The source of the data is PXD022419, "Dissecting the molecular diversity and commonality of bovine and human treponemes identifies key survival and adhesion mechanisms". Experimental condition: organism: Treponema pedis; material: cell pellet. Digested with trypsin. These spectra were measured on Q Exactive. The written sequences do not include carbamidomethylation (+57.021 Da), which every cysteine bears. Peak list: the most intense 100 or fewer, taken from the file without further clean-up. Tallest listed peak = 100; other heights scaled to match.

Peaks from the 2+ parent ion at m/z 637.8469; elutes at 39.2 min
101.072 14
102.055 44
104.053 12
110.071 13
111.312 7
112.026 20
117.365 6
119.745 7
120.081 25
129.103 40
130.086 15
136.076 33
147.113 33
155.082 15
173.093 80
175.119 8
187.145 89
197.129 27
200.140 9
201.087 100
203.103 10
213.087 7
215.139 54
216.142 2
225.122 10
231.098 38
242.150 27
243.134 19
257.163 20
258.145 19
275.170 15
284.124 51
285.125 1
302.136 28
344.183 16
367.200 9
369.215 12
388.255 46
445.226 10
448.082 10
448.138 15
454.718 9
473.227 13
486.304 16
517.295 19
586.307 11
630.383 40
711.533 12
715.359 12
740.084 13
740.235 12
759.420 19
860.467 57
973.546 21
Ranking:
1. AETITEIELQK 99%
PTMs: none; Elemental formula: C55H95N13O21; Bond coverage: 9 of 10; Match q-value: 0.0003
Peak identities:
147.113 → y(1)
275.170 → y(2)
388.255 → y(3)
517.295 → y(4)
630.383 → y(5)
759.420 → y(6)
860.467 → y(7)
973.546 → y(8)
201.087 → b(2)
302.136 → b(3)
129.103 → y(1)-H2O
130.086 → y(1)-NH3
258.145 → y(2)-NH3
284.124 → b(3)-H2O
173.093 → a(2)
187.145 → internal-TI-CO
197.129 → internal-TI-H2O
203.103 → internal-ET-CO
213.087 → internal-ET-H2O
215.139 → internal-TI
225.122 → internal-EI-H2O
231.098 → internal-ET
242.150 → internal-LQ
243.134 → internal-EI
344.183 → internal-ETI
445.226 → internal-ETIT
101.072 → immonium Q
102.055 → immonium E
216.142 → internal-TI isotope
285.125 → b(3)-H2O isotope